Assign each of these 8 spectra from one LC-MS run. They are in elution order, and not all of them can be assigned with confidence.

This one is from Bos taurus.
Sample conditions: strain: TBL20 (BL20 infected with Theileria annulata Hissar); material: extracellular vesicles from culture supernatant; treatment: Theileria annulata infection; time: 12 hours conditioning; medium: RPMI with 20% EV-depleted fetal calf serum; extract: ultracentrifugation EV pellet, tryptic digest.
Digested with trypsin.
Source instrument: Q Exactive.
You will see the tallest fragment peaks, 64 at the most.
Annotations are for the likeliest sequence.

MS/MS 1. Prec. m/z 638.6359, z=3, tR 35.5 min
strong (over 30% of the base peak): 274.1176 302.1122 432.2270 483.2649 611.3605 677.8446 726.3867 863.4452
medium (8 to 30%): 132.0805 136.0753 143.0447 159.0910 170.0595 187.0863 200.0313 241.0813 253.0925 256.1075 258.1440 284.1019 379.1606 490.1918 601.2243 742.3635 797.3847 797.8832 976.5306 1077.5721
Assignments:
483.2649 y4
611.3605 y5
726.3867 y6
863.4452 y7
432.2270 y7++
976.5306 y8
1077.5721 y9
677.8446 y12++
742.3635 y13++
302.1122 b2
797.3847 y14-H2O++
797.8832 y14-NH3++
284.1019 b2-H2O
274.1176 a2
253.0925 internal HD
379.1606 internal GGYT
136.0753 Imm-Y
159.0910 Imm-W
Candidate peptides:
#1 DWQEGGYTIHDKPNPR as its M+1 isotope (99%)
Matched intensity: 78%
Backbone bonds with an ion: 9 of 15
Stretches of unproven order: D1-W2, G5-Y7, P13-R16

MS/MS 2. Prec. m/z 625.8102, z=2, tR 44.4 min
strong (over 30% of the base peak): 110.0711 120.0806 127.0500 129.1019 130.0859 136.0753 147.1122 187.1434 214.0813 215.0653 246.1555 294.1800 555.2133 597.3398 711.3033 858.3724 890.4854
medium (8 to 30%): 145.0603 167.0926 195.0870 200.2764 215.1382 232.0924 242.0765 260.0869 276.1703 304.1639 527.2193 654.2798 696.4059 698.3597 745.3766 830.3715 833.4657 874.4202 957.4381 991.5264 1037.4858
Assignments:
147.1122 y1
294.1800 y2
597.3398 y5
696.4059 y6
833.4657 y7
890.4854 y8
991.5264 y9
260.0869 b2
555.2133 b5
654.2798 b6
711.3033 b7
858.3724 b8
957.4381 b9
129.1019 y1-H2O
130.0859 y1-NH3
276.1703 y2-H2O
242.0765 b2-H2O
145.0603 a1
232.0924 a2
527.2193 a5
830.3715 a8
167.0926 internal GH-CO
195.0870 internal GH
304.1639 internal VGF
110.0711 Imm-H
120.0806 Imm-F
Candidate peptides:
#1 [Carbamidomethyl]-DSTGHVGFVFK (70%)

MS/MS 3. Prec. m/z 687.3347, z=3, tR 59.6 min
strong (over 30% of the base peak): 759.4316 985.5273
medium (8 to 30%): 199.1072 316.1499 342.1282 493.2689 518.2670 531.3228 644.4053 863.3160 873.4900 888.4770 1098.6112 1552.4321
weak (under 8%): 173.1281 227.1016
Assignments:
531.3228 y5
644.4053 y6
759.4316 y7
888.4770 y8
985.5273 y9
493.2689 y9++
1098.6112 y10
863.3160 b8
199.1072 internal PE-CO
227.1016 internal PE
316.1499 internal DLS
342.1282 internal PED
Candidate peptides:
#1 SC[Carbamidomethyl]TAEEQGVLPEDLSGVIR (90%)
Matched intensity: 89%
Backbone bonds with an ion: 7 of 18
Stretches of unproven order: S1-G8, S15-R19

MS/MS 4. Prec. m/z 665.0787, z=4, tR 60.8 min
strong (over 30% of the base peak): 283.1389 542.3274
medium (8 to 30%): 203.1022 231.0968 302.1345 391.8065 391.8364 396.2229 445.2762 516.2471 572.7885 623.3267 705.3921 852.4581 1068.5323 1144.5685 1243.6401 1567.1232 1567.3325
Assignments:
445.2762 y4
542.3274 y5
705.3921 y6
852.4581 y7
1068.5323 y9
231.0968 b2
302.1345 b3
516.2471 b9++
1144.5685 b10
572.7885 b10++
1243.6401 b11
203.1022 a2
283.1389 internal PGQ
396.2229 internal PGQI
Candidate peptides:
#1 TEALN[Deamidated]HHNLLVC[Carbamidomethyl]SVTDFYPGQIK (50%)
#2 TEALNHHN[Deamidated]LLVC[Carbamidomethyl]SVTDFYPGQIK (35%)
Too few site-determining ions to place the modification firmly.

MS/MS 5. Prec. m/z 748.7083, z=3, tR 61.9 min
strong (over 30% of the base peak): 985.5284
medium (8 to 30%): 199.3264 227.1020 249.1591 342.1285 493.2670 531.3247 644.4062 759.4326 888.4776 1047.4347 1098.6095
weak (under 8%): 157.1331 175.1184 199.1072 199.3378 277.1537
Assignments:
175.1184 y1
531.3247 y5
644.4062 y6
759.4326 y7
888.4776 y8
985.5284 y9
493.2670 y9++
1098.6095 y10
1047.4347 b10
157.1331 a2
199.1072 internal PE-CO
227.1020 internal PE
342.1285 internal PED
Candidate peptides:
#1 ALSC[Carbamidomethyl]TAEEQGVLPEDLSGVIR (90%)
Matched intensity: 89%
Backbone bonds with an ion: 8 of 20
Stretches of unproven order: A1-G10, S17-I20

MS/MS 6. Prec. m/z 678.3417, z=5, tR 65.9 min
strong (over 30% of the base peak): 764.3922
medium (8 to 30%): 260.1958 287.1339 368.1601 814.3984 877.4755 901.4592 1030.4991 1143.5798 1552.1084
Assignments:
877.4755 y6
1030.4991 b9
1143.5798 b10
Candidate peptides:
#1 TEALNHHNLLVC[Carbamidomethyl]SVTDFYPGQINVRWFR as its M+1 isotope (60%)

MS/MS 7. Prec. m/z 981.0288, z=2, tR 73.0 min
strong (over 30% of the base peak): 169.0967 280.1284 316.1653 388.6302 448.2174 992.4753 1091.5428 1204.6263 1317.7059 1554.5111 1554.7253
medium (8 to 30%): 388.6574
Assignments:
280.1284 y2
448.2174 y4
992.4753 b10
1091.5428 b11
1204.6263 b12
1317.7059 b13
169.0967 internal PA
316.1653 internal PAF
Candidate peptides:
#1 HIADLAGNAEVILPVPAFN (90%)
Matched intensity: 68%
Backbone bonds with an ion: 6 of 18
Stretches of unproven order: H1-E10, P14-V15, P16-A17, F18-N19

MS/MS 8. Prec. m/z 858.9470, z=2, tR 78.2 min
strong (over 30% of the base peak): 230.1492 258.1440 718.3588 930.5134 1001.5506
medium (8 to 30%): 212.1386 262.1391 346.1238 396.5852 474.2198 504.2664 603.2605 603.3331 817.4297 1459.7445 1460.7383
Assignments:
262.1391 y2
504.2664 y4
603.3331 y5
718.3588 y6
817.4297 y7
930.5134 y8
1001.5506 y9
1459.7445 y13
258.1440 b2
474.2198 b4
603.2605 b5
230.1492 a2
346.1238 internal TDE
1460.7383 y13 isotope
Candidate peptides:
#1 [Carbamidomethyl]-SLTDELALVDVLEDK (65%)